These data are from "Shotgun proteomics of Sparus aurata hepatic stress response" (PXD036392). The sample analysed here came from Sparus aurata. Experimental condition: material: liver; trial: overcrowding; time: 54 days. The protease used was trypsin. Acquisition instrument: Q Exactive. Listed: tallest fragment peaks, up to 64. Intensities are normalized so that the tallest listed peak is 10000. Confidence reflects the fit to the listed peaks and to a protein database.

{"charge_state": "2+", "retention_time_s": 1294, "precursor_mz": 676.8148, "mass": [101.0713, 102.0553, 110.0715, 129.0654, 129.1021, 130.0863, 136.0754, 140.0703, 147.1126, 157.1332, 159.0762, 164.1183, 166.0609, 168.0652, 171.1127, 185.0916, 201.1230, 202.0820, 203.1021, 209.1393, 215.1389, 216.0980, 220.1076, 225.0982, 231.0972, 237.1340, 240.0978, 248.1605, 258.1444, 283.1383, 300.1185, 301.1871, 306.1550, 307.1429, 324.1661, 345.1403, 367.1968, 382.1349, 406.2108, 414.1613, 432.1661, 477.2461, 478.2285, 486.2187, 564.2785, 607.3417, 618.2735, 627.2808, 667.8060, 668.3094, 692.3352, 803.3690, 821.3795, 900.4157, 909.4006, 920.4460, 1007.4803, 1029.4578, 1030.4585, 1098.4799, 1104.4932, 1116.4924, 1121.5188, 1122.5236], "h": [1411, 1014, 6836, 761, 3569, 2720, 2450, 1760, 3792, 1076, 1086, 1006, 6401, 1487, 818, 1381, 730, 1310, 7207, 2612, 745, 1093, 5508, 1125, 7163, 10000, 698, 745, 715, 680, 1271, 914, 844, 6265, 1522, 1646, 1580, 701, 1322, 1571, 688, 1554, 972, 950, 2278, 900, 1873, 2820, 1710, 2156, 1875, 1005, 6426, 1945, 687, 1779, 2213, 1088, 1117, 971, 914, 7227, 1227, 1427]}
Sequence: VHSEGGFGSQGYK
Certainty: near certain, 98%
Molecular formula: C59H85N17O20
Monoisotopic mass: 1351.6157 Da
Mass error: -0.5 ppm
Matched intensity: 44%
Taxon: Sparus aurata
Observed mass: 1351.615 Da
Matched peaks: 147.11 -> y_1, 367.20 -> y_3, 900.42 -> y_9, 1029.46 -> y_10, 1116.49 -> y_11, 627.28 -> y_12 2+, 237.13 -> b_2, 324.17 -> b_3, 129.10 -> y_1-H2O, 130.09 -> y_1-NH3, 478.23 -> y_4-NH3, 564.28 -> y_5-H2O, 1098.48 -> y_11-H2O, 618.27 -> y_12-H2O 2+, 306.16 -> b_3-H2O, 209.14 -> a_2, 667.81 -> precursor-H2O 2+, 101.07 -> immonium Q, 102.06 -> immonium E, 110.07 -> immonium H, 136.08 -> immonium Y, 668.31 -> precursor-H2O 2+ isotope, 1030.46 -> y_10 isotope
Probable second peptide in the scan: TENSVEQSAVC[+57.0215]K [z=2] - 231.10 -> b_2, 307.14 -> y_2, 345.14 -> b_3, 406.21 -> y_3, 477.25 -> y_4, 692.34 -> y_6, 821.38 -> y_7, 920.45 -> y_8, 1007.48 -> y_9, 1121.52 -> y_10